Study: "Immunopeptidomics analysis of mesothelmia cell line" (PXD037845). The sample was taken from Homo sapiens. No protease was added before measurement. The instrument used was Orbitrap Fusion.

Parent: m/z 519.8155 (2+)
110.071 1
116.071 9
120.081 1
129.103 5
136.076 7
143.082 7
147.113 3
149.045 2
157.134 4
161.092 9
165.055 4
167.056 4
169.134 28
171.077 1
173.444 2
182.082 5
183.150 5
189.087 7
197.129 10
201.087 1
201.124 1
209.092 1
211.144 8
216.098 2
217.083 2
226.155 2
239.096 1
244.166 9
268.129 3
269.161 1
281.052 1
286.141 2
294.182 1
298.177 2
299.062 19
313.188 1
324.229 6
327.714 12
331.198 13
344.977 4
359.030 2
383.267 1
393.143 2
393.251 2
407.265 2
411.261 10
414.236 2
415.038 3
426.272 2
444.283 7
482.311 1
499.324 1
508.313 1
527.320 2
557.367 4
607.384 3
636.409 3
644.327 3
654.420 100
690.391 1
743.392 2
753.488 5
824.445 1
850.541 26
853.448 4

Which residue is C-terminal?
Lysine (K)

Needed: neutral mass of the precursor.
M = (m/z − 1.00728) × 2 = 1037.616 Da.

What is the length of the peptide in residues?
Length: 10 residues.

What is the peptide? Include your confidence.
1) STPVPLISPK [99%]

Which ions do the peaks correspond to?
129.103	y1-H2O
147.113	y1
161.092	a2
169.134	internal PV-CO
171.077	b2-H2O
183.150	internal PL-CO
189.087	b2
197.129	internal PV
201.124	internal IS
211.144	internal PL
226.155	y2-H2O
244.166	y2
268.129	b3-H2O
286.141	b3
294.182	internal PVP
298.177	internal TPV
313.188	y3-H2O
324.229	internal PLI
327.714	y6²⁺
331.198	y3
407.265	internal PVPL
411.261	internal PLIS
426.272	y4-H2O
444.283	y4
508.313	internal PLISP
557.367	y5
607.384	internal PVPLIS
636.409	y6-H2O
654.420	y6
753.488	y7
850.541	y8

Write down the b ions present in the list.
b2 and b3.